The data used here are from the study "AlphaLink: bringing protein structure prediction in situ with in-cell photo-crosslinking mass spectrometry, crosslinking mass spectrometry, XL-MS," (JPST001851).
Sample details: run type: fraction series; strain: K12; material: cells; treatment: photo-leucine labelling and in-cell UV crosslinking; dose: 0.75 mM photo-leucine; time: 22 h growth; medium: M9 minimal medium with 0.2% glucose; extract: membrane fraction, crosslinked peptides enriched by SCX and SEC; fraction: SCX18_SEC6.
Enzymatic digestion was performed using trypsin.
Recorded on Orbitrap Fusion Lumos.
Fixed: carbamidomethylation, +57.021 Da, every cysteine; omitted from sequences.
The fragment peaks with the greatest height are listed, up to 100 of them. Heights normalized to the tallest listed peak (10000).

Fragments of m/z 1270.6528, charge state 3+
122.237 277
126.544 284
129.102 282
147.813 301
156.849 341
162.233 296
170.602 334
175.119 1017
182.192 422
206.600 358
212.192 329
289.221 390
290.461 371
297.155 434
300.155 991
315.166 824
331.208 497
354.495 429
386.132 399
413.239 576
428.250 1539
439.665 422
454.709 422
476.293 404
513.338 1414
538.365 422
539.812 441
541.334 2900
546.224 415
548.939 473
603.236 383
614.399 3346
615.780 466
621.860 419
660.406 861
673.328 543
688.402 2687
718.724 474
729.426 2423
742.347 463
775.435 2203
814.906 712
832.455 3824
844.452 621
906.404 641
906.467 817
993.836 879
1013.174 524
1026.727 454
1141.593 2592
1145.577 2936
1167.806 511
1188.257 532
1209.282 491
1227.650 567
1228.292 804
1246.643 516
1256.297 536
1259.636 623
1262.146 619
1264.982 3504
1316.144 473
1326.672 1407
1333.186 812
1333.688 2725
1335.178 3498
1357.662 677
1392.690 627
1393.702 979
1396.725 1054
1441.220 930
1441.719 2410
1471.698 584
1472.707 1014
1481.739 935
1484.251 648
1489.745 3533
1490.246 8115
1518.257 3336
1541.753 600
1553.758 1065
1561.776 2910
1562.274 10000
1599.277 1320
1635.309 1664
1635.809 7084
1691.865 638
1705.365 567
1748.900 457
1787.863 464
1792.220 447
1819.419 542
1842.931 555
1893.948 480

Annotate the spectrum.
- 175.12: y(1)
- 331.21: y(3)
- 614.40: y(6)
- 729.43: y(7)
- 844.45: y(8)
- 1145.58: y(11)
- 1357.66: y(13)
- 1471.70: y(14)
- 906.47: y(17)++
- 1335.18: y(24)++
- 1392.69: y(25)++
- 1441.22: y(26)++
- 1489.75: y(27)++
- 1518.26: y(28)++
- 1561.78: y(29)++
- 1635.31: y(30)++
- 315.17: b(3)
- 428.25: b(4)
- 541.33: b(5)
- 688.40: b(6)
- 775.44: b(7)
- 832.46: b(8)
- 1141.59: b(11)
- 1333.19: b(24)++
- 1262.15: y(23)-H2O++
- 1326.67: y(24)-NH3++
- 297.16: b(3)-H2O
- 513.34: a(5)
- 660.41: a(6)
- 1264.98: precursor-NH3+++
- 300.16: internal GEL
- 413.24: internal GELL
- 1441.72: y(26)++ isotope
- 1472.71: y(14) isotope
- 1490.25: y(27)++ isotope
- 1562.27: y(29)++ isotope

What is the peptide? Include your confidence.
KGELLFSGPPDQPYLNIEAIRNPDATEDDVIAGVR
Posterior probability: 0.99
Other contenders: -

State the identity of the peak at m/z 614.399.
Ion y(6) is the peak at m/z 614.399: the last 6 residues (VIAGVR), charge 1+.